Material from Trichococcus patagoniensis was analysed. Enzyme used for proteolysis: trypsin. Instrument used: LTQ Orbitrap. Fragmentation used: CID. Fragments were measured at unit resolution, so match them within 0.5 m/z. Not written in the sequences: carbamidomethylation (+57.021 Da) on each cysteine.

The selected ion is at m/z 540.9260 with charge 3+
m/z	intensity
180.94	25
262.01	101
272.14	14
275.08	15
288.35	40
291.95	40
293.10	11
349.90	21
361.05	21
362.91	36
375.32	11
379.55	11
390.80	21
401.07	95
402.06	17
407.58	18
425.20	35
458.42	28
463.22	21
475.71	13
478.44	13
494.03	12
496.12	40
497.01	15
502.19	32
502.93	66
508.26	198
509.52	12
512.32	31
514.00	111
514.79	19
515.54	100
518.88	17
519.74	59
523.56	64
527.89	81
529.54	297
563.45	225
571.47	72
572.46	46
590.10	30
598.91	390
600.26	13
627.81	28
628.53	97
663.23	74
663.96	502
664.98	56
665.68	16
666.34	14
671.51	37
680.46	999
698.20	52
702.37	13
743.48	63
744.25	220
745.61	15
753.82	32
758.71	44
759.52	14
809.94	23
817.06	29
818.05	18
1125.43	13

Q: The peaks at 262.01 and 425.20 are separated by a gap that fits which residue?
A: A difference of 163.19 is observed; it matches tyrosine (Y), residue mass 163.06.

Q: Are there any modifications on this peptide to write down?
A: Yep: oxidation on M2.

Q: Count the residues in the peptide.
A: Peptide length = 13 residues.

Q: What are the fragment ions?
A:
mz,ion
512.32,y4
698.20,y5 +W
463.22,y7^2+ +NI
527.89,y8^2+ +E
563.45,y9^2+ +A
598.91,y10^2+ +A
680.46,y11^2+ +Y
753.82,y12^2+ +M[Oxidation]
262.01,b2 +NM[Oxidation]
425.20,b3 +Y
496.12,b4 +A
497.01,b4 iso1

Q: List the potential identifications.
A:
1. NM[Oxidation]YAAENIWHSIR (confidence 99%)